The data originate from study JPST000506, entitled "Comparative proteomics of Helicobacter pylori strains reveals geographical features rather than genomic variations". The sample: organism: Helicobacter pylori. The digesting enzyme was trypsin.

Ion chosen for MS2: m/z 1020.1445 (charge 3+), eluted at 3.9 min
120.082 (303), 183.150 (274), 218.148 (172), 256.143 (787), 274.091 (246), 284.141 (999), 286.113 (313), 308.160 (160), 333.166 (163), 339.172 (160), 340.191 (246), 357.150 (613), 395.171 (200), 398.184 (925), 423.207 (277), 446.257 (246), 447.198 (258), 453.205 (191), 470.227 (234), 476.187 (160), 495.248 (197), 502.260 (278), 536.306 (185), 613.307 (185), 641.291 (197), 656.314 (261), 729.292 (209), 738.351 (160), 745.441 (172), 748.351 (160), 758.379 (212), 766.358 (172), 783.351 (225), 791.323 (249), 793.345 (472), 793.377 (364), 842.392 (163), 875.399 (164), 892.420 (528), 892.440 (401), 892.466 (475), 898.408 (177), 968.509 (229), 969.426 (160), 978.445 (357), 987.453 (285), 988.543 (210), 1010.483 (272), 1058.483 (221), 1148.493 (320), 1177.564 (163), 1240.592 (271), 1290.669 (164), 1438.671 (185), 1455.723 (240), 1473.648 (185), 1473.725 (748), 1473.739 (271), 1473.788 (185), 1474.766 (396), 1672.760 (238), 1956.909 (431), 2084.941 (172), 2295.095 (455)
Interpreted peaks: 218.148 = y2+ | 446.257 = y4+ | 745.441 = y7+ | 988.543 = y9+ | 1473.739 = y14+ | 286.113 = b3+ | 357.150 = b4+ | 470.227 = b5+ | 656.314 = b6+ | 793.377 = b7+ | 892.440 = b8+ | 495.248 = b9++ | 1438.671 = b13+ | 1455.723 = y14-H2O+ | 453.205 = b5-NH3+ | 875.399 = b8-NH3+ | 1148.493 = b21-H2O++ | 120.082 = Imm-F
Sequence: (+57.02)-GGNAIWHVPC(+57.02)FAAFPSATENELSVLDAK
How sure: 0.40